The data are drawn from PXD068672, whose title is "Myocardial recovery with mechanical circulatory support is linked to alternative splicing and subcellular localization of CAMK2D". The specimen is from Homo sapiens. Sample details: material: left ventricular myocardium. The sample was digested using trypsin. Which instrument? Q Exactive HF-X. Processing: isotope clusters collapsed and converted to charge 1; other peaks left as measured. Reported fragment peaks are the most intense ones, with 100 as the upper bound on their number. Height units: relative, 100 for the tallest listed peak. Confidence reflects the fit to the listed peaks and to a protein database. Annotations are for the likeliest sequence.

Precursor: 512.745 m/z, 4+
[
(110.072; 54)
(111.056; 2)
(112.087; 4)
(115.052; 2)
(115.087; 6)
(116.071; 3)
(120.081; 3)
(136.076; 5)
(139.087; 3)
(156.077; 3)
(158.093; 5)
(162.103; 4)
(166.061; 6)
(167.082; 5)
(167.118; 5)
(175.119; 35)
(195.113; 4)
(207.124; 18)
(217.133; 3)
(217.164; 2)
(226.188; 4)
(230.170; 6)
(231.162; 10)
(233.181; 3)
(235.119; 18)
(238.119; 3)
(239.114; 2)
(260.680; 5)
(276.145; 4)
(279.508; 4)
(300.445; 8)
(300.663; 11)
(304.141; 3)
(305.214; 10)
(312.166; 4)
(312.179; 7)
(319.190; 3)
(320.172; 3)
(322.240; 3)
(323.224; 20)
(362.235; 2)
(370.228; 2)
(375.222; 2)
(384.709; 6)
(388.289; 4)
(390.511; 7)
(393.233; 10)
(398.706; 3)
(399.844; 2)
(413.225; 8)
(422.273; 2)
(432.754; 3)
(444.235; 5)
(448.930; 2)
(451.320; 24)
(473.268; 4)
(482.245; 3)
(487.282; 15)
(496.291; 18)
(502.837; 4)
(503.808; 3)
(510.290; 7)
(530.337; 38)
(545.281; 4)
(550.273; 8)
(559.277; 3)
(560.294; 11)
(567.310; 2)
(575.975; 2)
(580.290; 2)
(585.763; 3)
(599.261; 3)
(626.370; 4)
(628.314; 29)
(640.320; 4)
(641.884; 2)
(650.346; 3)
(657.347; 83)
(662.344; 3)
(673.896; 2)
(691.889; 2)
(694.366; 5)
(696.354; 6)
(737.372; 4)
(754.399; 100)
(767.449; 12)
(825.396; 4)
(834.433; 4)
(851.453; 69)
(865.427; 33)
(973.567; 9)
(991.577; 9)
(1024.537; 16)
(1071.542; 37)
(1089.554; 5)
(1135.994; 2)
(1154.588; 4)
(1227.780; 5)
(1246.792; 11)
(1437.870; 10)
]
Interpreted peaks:
- y1 +R, 175.119
- y2 +H, 312.179
- y3 +T, 413.225
- y4 +F, 560.294
- y5 +P, 657.347
- y6 +P, 754.399
- y7 +P, 851.453
- b1 2+ +(tmtpro)-R, 231.162
- b2 +S(ph), 628.314
- b4 2+ +PA, 398.706
- b7 2+ +S(ph)PH, 599.261
- b7 3+, 399.844
- y1-NH3, 158.093
- y5-NH3, 640.320
- y5-H2O 2+, 320.172
- y6-NH3, 737.372
- y7-NH3, 834.433
- y10-H3PO4, 1154.588
- b2-H3PO4, 530.337
- b5-H3PO4, 865.427
- b7-H3PO4 2+, 550.273
- internal-PP-CO, 167.118
- internal-PP, 195.113
- internal-PH-CO, 207.124
- internal-PH, 235.119
- internal-TH, 239.114
- internal-PPFTH, 580.290
- immonium H, 110.072
- immonium R-NH3, 112.087
- immonium F, 120.081
- whole tag, 305.214
Rank 1: (tmtpro)-RS(ph)PAS(ph)PHPPPFTHR - 99%
Modifications: a TMTpro tag on the N-terminus, phosphorylation on S2 and phosphorylation on S5
Share of listed intensity explained: 59%
Bond coverage: 10 of 13
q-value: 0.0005
From protein: Cytoplasmic polyadenylation element-binding protein 4 (CPEB4, Q17RY0)
Organism: Homo sapiens
Stretches of unproven order: P3-A4, S5-H7